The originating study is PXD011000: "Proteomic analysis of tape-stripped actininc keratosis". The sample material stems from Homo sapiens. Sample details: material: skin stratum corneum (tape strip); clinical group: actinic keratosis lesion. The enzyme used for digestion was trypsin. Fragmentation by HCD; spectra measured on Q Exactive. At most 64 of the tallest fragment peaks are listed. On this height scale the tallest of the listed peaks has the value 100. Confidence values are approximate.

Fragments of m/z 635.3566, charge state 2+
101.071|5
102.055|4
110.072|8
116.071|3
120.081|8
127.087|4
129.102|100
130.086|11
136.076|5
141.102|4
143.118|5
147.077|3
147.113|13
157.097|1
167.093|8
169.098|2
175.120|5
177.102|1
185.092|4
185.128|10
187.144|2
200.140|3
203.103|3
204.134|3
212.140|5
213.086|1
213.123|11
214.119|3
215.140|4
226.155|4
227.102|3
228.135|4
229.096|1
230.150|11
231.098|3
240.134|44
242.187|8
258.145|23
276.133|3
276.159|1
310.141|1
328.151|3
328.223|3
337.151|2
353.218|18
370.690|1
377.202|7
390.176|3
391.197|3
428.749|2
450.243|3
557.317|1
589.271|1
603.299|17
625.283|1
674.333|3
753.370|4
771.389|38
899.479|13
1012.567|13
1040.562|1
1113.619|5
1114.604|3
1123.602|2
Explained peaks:
mz,ion
147.11,y1
276.16,y2
377.20,y3
603.30,y5
674.33,y6
771.39,y7
899.48,y8
450.24,y8²⁺
1012.57,y9
1113.62,y10
557.32,y10²⁺
157.10,b1
258.15,b2
1123.60,b10
130.09,y1-NH3
753.37,y7-H2O
240.13,b2-H2O
353.22,b3-H2O
129.10,a1
230.15,a2
141.10,int. PA-CO
169.10,int. PA
187.14,int. TI-CO
203.10,int. ET-CO
213.09,int. ET-H2O
215.14,int. TI
226.16,int. KP
227.10,int. PE
231.10,int. ET
242.19,int. IK
310.14,int. PET-H2O
328.15,int. PET
625.28,int. PAPETE
102.06,immonium E
ID: [Carbamidomethyl]-VTIKPAPETEK, probability 0.90
Monoisotopic mass: 1268.6976 Da | Precursor error: +0.8 ppm | From protein: Complement C3 (C3, P01024) | Protein positions: 1365-1375 | Organism: Homo sapiens